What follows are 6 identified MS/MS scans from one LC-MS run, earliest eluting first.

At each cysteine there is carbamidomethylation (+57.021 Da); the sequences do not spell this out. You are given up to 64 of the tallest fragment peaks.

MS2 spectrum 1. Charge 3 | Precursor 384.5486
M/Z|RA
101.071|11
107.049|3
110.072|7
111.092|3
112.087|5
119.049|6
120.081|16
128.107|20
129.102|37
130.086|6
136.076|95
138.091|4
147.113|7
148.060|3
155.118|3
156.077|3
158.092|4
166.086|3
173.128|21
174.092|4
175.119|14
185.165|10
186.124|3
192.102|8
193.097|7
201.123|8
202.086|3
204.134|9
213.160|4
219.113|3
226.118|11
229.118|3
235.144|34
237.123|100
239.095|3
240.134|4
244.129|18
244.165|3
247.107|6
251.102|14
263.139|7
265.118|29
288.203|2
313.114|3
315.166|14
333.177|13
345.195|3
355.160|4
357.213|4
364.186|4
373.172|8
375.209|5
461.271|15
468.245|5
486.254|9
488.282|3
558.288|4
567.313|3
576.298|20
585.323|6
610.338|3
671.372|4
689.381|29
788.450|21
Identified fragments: y1-H2O (129.102), y1-NH3 (130.086), imm Y (136.076), y1 (147.113), a2 (173.128), y2-H2O (186.124), b2 (201.123), y2 (204.134), y3-H2O (315.166), y3 (333.177), y6(2+) (345.195), internal-DKE-H2O (355.160), internal-IDK (357.213), b3 (364.186), internal-DKE (373.172), y4 (461.271), internal-IDKE (486.254), y5-H2O (558.288), y5 (576.298), y6-H2O (671.372), y6 (689.381), y7 (788.450)
Top candidate: VTYVIDKEGK
Certainty: 99%
Chemical formula: C52H86N12O17
Monoisotopic mass: 1150.6234 Da
Order taken from the database: V1-T2

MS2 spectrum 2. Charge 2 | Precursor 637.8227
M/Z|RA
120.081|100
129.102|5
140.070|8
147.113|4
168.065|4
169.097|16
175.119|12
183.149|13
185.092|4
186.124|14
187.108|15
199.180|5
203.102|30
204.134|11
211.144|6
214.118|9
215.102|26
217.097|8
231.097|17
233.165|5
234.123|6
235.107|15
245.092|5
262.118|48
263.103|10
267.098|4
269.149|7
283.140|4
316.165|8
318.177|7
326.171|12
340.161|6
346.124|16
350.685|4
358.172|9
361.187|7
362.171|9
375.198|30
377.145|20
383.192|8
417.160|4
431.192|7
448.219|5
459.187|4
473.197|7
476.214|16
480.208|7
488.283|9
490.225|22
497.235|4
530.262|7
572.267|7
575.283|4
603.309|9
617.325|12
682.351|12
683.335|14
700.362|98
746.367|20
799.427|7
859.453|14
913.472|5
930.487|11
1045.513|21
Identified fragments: imm F (120.081), y1-H2O (129.102), y1 (147.113), internal-PL-CO (183.149), y2-H2O (186.124), a2 (187.108), y2 (204.134), internal-PL (211.144), internal-NV (214.118), b2 (215.102), internal-FN-CO (234.123), internal-DF-CO (235.107), internal-FN (262.118), internal-DF (263.103), y3 (318.177), internal-PLD (326.171), y7(2+) (350.685), y4-NH3 (358.172), internal-FNV (361.187), b3 (362.171), y4 (375.198), internal-DFN (377.145), internal-PLDG (383.192), a4 (448.219), b4-NH3 (459.187), y5-NH3 (473.197), b4 (476.214), y5 (490.225), internal-PLDGN (497.235), b5 (575.283), y6 (603.309), y7-H2O (682.351), y7-NH3 (683.335), y7 (700.362), y8 (799.427), y9 (913.472)
Top candidate: VDFNVPLDGNGK
Certainty: 99%
Chemical formula: C56H87N15O19
Monoisotopic mass: 1273.6303 Da
Order taken from the database: V1-D2

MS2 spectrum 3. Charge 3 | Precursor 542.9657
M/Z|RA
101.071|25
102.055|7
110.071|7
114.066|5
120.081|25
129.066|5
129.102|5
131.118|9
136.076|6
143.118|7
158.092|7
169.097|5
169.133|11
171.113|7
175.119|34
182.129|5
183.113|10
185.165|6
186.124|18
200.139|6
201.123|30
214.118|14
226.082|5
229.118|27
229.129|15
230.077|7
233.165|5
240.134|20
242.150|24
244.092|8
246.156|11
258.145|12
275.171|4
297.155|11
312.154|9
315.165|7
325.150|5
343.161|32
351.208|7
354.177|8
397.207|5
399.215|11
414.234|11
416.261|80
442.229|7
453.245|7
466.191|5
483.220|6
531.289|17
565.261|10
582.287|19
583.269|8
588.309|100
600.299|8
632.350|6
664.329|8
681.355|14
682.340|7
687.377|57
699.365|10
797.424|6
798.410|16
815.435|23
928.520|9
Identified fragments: imm Q (101.071), imm E (102.055), internal-GI-CO (143.118), y1-NH3 (158.092), internal-GI (171.113), y1 (175.119), internal-NV-CO (186.124), a2 (201.123), internal-NV (214.118), internal-EN-H2O (226.082), b2 (229.118), y2-NH3 (229.129), internal-GDG (230.077), internal-VGT-H2O (240.134), internal-LQ (242.150), internal-EN (244.092), y2 (246.156), internal-VGT (258.145), a3 (315.165), b3-H2O (325.150), b3 (343.161), y8-H2O(2+) (399.215), a4 (414.234), y4 (416.261), b4 (442.229), y5 (531.289), b6-H2O (582.287), b6-NH3 (583.269), y6 (588.309), b6 (600.299), b7-H2O (681.355), b7-NH3 (682.340), y7 (687.377), b7 (699.365), y8-H2O (797.424), y8-NH3 (798.410), y8 (815.435), y9 (928.520)
Top candidate: VENVGTVLQVGDGIAR
Certainty: 99%
Chemical formula: C69H119N21O24
Monoisotopic mass: 1625.8737 Da
Order taken from the database: V1-E2, G5-T6, G13-I14

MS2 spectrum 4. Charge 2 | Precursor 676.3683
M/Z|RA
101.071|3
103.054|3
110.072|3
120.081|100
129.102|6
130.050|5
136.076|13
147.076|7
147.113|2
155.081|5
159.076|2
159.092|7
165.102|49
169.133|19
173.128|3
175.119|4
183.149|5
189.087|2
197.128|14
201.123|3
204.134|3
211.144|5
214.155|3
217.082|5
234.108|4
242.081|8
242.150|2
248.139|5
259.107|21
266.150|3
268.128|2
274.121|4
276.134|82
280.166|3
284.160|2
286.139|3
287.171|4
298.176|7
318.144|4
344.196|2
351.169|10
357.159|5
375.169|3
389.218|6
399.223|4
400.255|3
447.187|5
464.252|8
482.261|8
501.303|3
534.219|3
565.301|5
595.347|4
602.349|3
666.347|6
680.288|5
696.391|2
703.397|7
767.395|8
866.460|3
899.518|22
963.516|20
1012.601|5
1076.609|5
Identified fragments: imm Q (101.071), imm F (120.081), y1-H2O (129.102), y1 (147.113), internal-PV-CO (169.133), internal-VT-CO (173.128), internal-LP-CO (183.149), internal-PV (197.128), internal-VT (201.123), y2 (204.134), internal-LP (211.144), internal-QL-CO (214.155), internal-QL (242.150), a2 (248.139), b2-NH3 (259.107), b2 (276.134), internal-PVT-H2O (280.166), y3-CH4SO (287.171), internal-PVT (298.176), y3 (351.169), b3 (389.218), internal-PVTT (399.223), y4-CH4SO (400.255), y4 (464.252), y9(2+) (482.261), y5-CH4SO (501.303), y5 (565.301), y6-CH4SO (602.349), y6 (666.347), y7-CH4SO (703.397), y7 (767.395), y8 (866.460), y9-CH4SO (899.518), y9 (963.516), y10-CH4SO (1012.601), y10 (1076.609)
Top candidate: FQLPVTTTLM(+15.99)GK
Certainty: 99%
Chemical formula: C61H102N14O18S
Monoisotopic mass: 1350.7217 Da
Order taken from the database: F1-Q2

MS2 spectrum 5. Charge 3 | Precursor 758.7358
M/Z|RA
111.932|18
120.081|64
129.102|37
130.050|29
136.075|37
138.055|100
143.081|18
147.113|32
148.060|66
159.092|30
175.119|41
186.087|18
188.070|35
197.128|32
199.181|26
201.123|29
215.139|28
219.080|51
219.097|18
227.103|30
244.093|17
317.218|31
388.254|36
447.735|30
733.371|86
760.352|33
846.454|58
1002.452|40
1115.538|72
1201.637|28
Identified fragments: y1-H2O (129.102), y1 (147.113), b2 (219.080), internal-DAG (244.093), y3 (317.218), y4 (388.254), y7 (733.371), b7 (760.352), y8 (846.454), y12 (1201.637)
Top candidate: AM(+15.99)LEDIAVLTGGQLITEDAGLK
Certainty: 90%
Chemical formula: C98H168N24O35S
Monoisotopic mass: 2273.1825 Da
Order taken from the database: A1-M2, L3-A7, V8-T10, G11-L14, T16-D18, G20-L21

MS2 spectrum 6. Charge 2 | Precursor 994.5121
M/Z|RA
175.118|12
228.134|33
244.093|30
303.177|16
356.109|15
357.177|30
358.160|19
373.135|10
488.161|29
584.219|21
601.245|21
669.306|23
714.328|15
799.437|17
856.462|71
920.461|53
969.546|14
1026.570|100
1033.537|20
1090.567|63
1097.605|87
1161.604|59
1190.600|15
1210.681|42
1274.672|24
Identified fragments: y1 (175.118), b2 (228.134), internal-NE (244.093), y3 (303.177), b3 (357.177), internal-EDL (358.160), internal-NEE (373.135), internal-NEED (488.161), b5-NH3 (584.219), b5 (601.245), b6 (714.328), y8-CH4SO (799.437), y9-CH4SO (856.462), y9 (920.461), y10-CH4SO (969.546), y11-CH4SO (1026.570), y10 (1033.537), y11 (1090.567), y12-CH4SO (1097.605), y12 (1161.604), y13-CH4SO (1210.681)
Top candidate: LNEEDLLAGLGATLQM(+15.99)AGR
Certainty: 99%
Chemical formula: C83H142N24O30S
Monoisotopic mass: 1987.0044 Da
Order taken from the database: L1-N2, E4-D5, G11-M16, A17-G18

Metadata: Taxonomy: Synechococcus elongatus PCC 7942 = FACHB-805. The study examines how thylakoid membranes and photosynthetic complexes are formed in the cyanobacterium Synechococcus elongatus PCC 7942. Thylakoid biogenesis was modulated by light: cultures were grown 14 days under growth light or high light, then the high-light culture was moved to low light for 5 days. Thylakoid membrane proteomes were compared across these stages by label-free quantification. Recorded for this sample: strain: PCC 7942; material: isolated thylakoid membranes; genotype: wild type; medium: BG11; treatment: growth light (40 µmol photons m-2 s-1); time: 14 days. Proteins were subjected to digestion with trypsin. Acquired on Q Exactive.